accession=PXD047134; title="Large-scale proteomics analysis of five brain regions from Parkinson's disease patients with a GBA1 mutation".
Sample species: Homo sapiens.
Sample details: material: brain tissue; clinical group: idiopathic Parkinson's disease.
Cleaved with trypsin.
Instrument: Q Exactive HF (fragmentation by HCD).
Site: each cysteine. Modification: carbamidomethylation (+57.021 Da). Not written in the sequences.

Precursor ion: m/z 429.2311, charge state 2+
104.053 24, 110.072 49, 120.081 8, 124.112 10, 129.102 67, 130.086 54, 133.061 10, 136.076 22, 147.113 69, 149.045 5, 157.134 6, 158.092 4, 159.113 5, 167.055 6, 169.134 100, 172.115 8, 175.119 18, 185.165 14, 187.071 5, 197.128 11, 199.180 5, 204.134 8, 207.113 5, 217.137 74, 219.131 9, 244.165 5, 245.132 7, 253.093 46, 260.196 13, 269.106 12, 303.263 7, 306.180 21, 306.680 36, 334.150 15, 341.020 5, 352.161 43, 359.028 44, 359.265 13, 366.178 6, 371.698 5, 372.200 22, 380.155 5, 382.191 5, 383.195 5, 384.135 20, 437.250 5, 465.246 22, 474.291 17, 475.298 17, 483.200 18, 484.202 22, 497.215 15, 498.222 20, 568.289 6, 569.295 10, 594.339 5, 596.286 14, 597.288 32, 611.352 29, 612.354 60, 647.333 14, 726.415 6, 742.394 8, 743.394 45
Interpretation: MLDHLTK, fairly high, 95%
Theoretical neutral mass: 856.4477 Da | Matched intensity: 29% | Cleavages seen: 4 of 6 | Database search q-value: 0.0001 | Order not fixed by the main ion series: D3-H4, L5-T6
Peak labels: imm M 104.05; imm H 110.07; y(1)-H2O 129.10; y(1)-NH3 130.09; y(1) 147.11; a(2) 217.14; b(2) 245.13; int(LDH) 366.18; b(4) 497.22; y(6) 726.42
Probable co-eluting peptide: IMHDVIK/2 at m/z 428.24, with y(2) 260.20; y(3) 359.27; b(3) 382.19; y(4) 474.29; b(5) 596.29; y(5) 611.35; y(6) 742.39